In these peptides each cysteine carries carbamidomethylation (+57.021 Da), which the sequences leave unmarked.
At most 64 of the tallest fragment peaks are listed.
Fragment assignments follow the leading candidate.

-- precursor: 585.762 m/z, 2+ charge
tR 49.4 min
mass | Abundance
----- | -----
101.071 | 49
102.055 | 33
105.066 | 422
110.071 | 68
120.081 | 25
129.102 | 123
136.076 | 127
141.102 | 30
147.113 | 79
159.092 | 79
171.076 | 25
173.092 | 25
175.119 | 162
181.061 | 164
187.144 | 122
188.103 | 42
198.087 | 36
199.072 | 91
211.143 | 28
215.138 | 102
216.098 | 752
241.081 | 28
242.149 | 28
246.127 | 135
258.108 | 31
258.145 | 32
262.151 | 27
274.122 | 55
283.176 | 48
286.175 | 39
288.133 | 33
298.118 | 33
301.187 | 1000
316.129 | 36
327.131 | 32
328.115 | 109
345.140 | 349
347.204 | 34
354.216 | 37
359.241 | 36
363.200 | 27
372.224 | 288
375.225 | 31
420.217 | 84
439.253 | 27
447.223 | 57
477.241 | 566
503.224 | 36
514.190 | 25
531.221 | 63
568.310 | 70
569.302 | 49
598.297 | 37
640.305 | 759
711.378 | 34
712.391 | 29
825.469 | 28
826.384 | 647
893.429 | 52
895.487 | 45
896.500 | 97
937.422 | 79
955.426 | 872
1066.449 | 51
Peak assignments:
m/z 175.119: y1 +R
m/z 262.151: y2 +S
m/z 363.200: y3 +T
m/z 420.217: y4 +G
m/z 477.241: y5 +G
m/z 640.305: y6 +Y
m/z 826.384: y7 +W
m/z 955.426: y8 +E
m/z 216.098: b2 +SQ
m/z 345.140: b3 +E
m/z 531.221: b4 +W
m/z 937.422: y8-H2O
m/z 1066.449: y9-NH3
m/z 198.087: b2-H2O
m/z 199.072: b2-NH3
m/z 327.131: b3-H2O
m/z 328.115: b3-NH3
m/z 514.190: b4-NH3
m/z 188.103: a2
m/z 503.224: a4
m/z 258.108: QE internal
m/z 288.133: EW-CO internal
m/z 298.118: EW-H2O internal
m/z 316.129: EW internal
m/z 101.071: Q immonium
m/z 102.055: E immonium
m/z 136.076: Y immonium
m/z 159.092: W immonium
Proposed peptide: SQEWYGGTSR
Confidence in the match: 99%
Mods: none
Monoisotopic mass: 1169.5102 Da
Explained intensity: 60%
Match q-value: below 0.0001

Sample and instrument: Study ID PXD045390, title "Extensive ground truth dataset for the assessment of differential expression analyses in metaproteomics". Peptides were produced with trypsin as the protease. Which instrument and fragmentation? Orbitrap Exploris 480 and HCD.